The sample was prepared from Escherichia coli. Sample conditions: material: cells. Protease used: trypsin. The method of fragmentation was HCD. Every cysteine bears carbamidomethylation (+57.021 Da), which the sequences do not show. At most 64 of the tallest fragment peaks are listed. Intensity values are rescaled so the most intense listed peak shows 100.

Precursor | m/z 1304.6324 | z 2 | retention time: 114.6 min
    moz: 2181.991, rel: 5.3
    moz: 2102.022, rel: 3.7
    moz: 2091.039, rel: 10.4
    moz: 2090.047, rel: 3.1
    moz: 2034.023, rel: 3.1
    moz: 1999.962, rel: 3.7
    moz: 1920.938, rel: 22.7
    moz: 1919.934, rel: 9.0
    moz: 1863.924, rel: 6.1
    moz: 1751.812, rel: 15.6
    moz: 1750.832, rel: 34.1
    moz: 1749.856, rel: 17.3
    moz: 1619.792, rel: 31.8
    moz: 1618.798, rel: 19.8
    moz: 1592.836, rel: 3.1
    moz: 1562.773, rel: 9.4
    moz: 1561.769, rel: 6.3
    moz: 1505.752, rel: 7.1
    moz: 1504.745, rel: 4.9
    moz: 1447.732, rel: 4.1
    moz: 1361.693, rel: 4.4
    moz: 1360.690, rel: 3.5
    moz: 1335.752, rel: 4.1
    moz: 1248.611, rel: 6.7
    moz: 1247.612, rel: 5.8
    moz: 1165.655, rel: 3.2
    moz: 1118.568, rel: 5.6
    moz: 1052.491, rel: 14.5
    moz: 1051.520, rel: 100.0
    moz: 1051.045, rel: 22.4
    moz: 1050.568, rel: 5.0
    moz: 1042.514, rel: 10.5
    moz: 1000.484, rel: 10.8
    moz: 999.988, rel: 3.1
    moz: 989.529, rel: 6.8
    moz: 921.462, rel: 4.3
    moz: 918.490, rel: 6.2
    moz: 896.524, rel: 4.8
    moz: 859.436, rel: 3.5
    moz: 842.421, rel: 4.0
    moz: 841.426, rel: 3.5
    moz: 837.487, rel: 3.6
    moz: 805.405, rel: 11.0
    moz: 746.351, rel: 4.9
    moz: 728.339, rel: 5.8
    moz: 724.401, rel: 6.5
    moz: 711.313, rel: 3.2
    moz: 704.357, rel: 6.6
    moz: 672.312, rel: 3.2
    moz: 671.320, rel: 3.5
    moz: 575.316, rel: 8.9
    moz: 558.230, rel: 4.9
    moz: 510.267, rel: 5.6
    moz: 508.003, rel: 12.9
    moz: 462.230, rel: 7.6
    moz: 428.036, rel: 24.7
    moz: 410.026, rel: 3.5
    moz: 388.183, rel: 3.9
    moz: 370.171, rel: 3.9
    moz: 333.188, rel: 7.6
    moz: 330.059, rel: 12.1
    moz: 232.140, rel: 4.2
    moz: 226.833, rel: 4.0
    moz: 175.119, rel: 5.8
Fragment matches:
175.12  y1 +R
232.14  y2 +G
333.19  y3 +T
462.23  y4 +E
575.32  y5 +L
704.36  y6 +E
805.41  y7 +T
918.49  y8 +L
989.53  y9 +A
1118.57  y10 +E
1247.61  y11 +E
1360.69  y12 +L
1447.73  y13 +S
1504.75  y14 +G
1561.77  y15 +G
1618.80  y16 +G
1919.93  y19 +GIM
2090.05  y21 +GL
388.18  b4
746.35  b8
859.44  b9 +I
370.17  b4-H2O
558.23  b6-H2O
671.32  b7-H2O
728.34  b8-H2O
841.43  b9-H2O
1248.61  y11+i
1361.69  y12+i
1505.75  y14+i
1562.77  y15+i
1619.79  y16+i
ID: SVNSMGLGIMGGGSLEEALTELETGR - almost certain
Modifications: none
Molecular formula: C107H182N30O41S2
Calculated mass: 2607.2520 Da
Error: -0.7 ppm
Intensity explained: 36%
Cleavages seen: 21 of 25
From protein: NADH-quinone oxidoreductase subunit G (nuoG, Q8XCX2)
Protein's organism: Escherichia coli
Measured neutral mass: 2607.250 Da
Stretches of unproven order: S1-S4, G6-L7